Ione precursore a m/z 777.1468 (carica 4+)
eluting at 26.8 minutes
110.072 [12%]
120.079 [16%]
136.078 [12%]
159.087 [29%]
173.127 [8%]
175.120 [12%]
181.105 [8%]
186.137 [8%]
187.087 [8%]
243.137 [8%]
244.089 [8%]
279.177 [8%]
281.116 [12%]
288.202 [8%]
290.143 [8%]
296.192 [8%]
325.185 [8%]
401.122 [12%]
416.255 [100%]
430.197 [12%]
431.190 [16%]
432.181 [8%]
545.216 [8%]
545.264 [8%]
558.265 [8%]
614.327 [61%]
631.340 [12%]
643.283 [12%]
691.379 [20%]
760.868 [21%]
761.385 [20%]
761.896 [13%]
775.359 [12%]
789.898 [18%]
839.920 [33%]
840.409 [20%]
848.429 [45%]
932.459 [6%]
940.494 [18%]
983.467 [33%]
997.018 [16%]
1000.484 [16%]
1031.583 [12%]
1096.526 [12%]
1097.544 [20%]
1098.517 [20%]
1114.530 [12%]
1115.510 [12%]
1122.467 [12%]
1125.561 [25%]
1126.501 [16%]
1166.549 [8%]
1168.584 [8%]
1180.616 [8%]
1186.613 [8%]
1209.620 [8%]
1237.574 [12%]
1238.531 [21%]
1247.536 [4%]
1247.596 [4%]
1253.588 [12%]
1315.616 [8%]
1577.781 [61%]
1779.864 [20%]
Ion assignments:
175.120 → y1 +R
290.143 → y2 +D
614.327 → y5 +PNI
848.429 → y7 +PH
1125.561 → y9 +YN
1253.588 → y10 +Q
1577.781 → y14
839.920 → y15 2+ +T
1779.864 → y16 +T
430.197 → b4
545.216 → b5 +D
1114.530 → b11
1180.616 → y22-NH3 2+
1096.526 → b11-H2O
1209.620 → b12-H2O
325.185 → int(PNI)
110.072 → imm H
136.078 → imm Y
Rank 1: INDSDLANASIIVTTGPGIQYNPHPNIDR (confidence 90%)
Modifications: none
Theoretical neutral mass: 3104.5527 Da
Precursor error: +1.7 ppm
Backbone bonds with an ion: 12 of 28
Precursor neutral mass: 3104.558 Da
Order not shown by the fragments: I1-S4, L6-I11, I12-V13, G16-I19, Y21-N22, P23-H24, P25-I27

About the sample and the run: Recorded for this sample: organism: Schwanniomyces etchellsii; strain: CECT 11406; material: yeast cells. The protease here was trypsin. Instrument for these spectra: TripleTOF 6600+.